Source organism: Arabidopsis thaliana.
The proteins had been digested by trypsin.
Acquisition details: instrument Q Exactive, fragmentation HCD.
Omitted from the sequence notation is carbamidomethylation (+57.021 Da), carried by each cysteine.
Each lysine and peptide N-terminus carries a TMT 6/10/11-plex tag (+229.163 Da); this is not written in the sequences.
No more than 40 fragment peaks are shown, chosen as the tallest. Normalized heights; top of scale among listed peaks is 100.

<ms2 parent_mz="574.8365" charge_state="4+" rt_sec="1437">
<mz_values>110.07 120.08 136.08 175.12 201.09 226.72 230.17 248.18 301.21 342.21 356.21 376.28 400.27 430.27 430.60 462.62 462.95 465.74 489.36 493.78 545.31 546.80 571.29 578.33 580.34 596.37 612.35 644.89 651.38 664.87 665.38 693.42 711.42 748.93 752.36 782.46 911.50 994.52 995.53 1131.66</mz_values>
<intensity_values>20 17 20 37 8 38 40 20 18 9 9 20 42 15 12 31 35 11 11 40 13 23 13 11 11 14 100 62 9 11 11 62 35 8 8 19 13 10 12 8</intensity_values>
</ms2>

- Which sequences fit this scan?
  - AVPDVAEPPSKEELK (0.99)

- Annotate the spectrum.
  int(AE): 201.09
tag ion: 230.17
b1: 301.21
y1: 376.28
b2: 400.27
y8^3: 462.62
y8^3 iso1: 462.95
y2: 489.36
y6^2: 596.37
b4: 612.35
y7^2: 644.89
y8^2: 693.42
b5: 711.42
y9-18^2: 748.93
b6: 782.46
b7: 911.50

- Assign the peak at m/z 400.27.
  m/z 400.27 = b2; the first 2 residues (AV), charge 1+.

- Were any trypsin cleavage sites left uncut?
  1; cleavage was missed after K11.

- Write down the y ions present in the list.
  y1, y2, y6, y7 and y8.

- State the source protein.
  Uncharacterized protein AT4g18900 (At4g18900, O49405), residues 445 to 459 (shared; other genes: 3).